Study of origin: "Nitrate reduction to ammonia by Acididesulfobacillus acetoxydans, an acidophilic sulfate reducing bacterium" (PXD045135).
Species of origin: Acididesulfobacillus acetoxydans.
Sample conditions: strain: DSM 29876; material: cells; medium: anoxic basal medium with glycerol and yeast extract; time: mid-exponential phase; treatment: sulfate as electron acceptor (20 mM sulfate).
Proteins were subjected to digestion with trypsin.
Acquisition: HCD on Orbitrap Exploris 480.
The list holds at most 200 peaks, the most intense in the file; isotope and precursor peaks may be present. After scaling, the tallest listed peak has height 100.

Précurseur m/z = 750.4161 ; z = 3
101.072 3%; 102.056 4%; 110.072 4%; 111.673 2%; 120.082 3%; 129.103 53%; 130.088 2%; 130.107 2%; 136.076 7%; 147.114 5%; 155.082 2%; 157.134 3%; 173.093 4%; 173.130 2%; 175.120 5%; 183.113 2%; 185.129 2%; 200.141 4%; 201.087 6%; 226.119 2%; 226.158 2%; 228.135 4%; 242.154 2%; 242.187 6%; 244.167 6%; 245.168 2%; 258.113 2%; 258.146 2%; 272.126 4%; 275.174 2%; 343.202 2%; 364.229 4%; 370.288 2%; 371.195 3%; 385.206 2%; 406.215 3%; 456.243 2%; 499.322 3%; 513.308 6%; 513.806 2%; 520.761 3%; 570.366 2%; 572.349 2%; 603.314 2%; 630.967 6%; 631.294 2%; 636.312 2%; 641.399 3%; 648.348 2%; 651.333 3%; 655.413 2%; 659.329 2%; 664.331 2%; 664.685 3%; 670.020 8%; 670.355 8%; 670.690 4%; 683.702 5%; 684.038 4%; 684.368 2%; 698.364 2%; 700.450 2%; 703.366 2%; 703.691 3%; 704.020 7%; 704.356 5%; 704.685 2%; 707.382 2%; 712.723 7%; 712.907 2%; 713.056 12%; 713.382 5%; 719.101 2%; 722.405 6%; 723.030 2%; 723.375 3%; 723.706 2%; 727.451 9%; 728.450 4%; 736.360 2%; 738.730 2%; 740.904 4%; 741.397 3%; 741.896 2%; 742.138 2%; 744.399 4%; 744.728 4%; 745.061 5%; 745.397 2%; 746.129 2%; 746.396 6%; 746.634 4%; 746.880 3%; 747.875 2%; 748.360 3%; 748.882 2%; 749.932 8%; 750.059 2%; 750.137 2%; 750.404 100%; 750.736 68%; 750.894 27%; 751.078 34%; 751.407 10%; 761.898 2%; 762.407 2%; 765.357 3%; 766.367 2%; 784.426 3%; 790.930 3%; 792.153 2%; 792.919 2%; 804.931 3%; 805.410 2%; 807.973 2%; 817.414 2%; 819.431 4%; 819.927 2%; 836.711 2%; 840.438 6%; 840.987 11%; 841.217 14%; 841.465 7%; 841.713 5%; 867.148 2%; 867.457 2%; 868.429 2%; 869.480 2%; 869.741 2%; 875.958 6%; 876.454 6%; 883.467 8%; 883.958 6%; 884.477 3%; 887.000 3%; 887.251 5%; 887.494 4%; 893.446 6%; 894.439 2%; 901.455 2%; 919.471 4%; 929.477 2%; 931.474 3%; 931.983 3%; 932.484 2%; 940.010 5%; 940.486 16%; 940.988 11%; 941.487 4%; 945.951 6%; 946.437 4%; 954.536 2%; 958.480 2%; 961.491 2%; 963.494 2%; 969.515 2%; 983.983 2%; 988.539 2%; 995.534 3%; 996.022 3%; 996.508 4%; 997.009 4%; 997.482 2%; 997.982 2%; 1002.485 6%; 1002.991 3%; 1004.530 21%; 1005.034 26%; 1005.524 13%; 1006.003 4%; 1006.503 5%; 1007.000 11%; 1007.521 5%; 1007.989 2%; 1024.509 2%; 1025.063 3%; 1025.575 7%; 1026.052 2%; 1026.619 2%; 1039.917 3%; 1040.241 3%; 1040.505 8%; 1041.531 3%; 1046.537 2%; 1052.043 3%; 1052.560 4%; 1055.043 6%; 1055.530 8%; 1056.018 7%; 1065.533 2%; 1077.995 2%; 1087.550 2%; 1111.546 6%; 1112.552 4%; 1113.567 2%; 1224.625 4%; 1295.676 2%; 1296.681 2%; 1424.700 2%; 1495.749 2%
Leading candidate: IKKEAAIAEAIAFKETEMQK
Estimated probability: 99%
Not ruled out: n/a
Modifications: none
Mass error: +5.7 ppm
Matched intensity: 32%
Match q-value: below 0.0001
Source protein: Flotillin, C-terminal domain protein (DEACI_0823, A0A8S0WWC2)
Location: 196-215
Organism: Acididesulfobacillus acetoxydans
Precursor neutral mass: 2248.226 Da
Residues whose order the peaks leave open: T16-E17
Peak identities: y1-H2O 129.103, y18^2 iso1 1005.034, y18^2 1004.530, y17^2 940.486, y19^3 iso1 713.056, y17^2 iso1 940.988, y8 1040.505, y18^3 iso1 670.355, y18^3 670.020, y19^3 712.723, y9 1111.546, y7 893.446, y16^2 iso1 876.454, y15^2 840.438, b2 242.187, y16^2 875.958, b10^2 513.308, precursor-H2O^3 iso2 745.061, y1 147.114, y18^3 iso2 670.690, precursor-H2O^3 744.399, y17^2 iso2 941.487, immonium E 102.056, int. EAA 272.126, precursor-H2O^3 iso1 744.728, y10 1224.625, y9 iso1 1112.552, y6 765.357, y18-NH3^2 996.022, y17-H2O^2 931.474, y17-H2O^2 iso1 931.983, immonium Q 101.072, y14^2 804.931, b4 499.322, b6 641.399, y8^2 520.761, y18-H2O^2 995.534, b19^2 1052.043, y3 406.215, immonium F 120.082, y11 1295.676, y12 1424.700, y2 275.174, precursor-H2O^3 iso3 745.397, y5 636.312, y16-NH3^2 867.457, y1-H2O iso1 130.107, y13 1495.749, y17-H2O^2 iso2 932.484, b10^2 iso1 513.806, y6 iso1 766.367, y11^2 648.348, y2-NH3 258.146, y11 iso1 1296.681, b5 570.366, y1-NH3 130.088, b3 370.288